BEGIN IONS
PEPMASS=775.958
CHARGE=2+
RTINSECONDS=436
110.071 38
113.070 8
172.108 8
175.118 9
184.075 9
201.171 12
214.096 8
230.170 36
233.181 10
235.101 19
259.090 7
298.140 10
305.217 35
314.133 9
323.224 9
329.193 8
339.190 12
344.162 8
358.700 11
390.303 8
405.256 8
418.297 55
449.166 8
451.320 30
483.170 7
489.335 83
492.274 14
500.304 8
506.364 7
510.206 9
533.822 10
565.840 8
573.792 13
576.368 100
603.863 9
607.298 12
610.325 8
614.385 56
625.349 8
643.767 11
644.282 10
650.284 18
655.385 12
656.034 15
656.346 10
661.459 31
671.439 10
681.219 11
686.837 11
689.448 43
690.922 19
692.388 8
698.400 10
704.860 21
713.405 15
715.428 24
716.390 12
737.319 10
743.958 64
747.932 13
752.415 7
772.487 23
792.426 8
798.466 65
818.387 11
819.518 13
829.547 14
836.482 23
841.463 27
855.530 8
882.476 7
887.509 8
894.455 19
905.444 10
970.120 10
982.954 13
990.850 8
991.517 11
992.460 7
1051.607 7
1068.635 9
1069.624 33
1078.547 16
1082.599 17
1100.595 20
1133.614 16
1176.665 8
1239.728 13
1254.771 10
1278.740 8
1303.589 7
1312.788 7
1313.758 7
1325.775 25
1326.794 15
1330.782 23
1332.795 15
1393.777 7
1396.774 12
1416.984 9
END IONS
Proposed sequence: (+304.21)-LASLM(+15.99)TYK(+304.21)
Chance of being right: 99%
PTMs: a TMTpro tag on the N-terminus, oxidation on M5 and a TMTpro tag on K8; Chemical formula: C58[13C]14H121N11[15N]4O19S; Matched intensity: 42%; Cleavages seen: 7 of 7; Measured neutral mass: 1549.901 Da; Termini: one end was not made by the enzyme
Peak identities: a1+ at 390.303; b1+ at 418.297; y1+ at 451.320; b2+ at 489.335; b3+ at 576.368; y2+ at 614.385; a4+ at 661.459; b4-H2O+ at 671.439; b4+ at 689.448; y3-NH3+ at 698.400; y3+ at 715.428; p-CH4SO++ at 743.958; b5-CH4SO+ at 772.487; y4-CH4SO+ at 798.466; b5+ at 836.482; y7-CH4SO+ at 1069.624; b7-H2O+ at 1082.599; b7+ at 1100.595; y7+ at 1133.614

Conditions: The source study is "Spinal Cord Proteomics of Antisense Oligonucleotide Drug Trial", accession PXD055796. Source species: Homo sapiens. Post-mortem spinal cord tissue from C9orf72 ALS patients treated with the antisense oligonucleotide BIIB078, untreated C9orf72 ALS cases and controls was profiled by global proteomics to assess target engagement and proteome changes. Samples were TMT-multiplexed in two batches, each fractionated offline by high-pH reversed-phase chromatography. The peptides result from digestion with trypsin. Instrument used: Orbitrap Astral. Fragmentation used: HCD.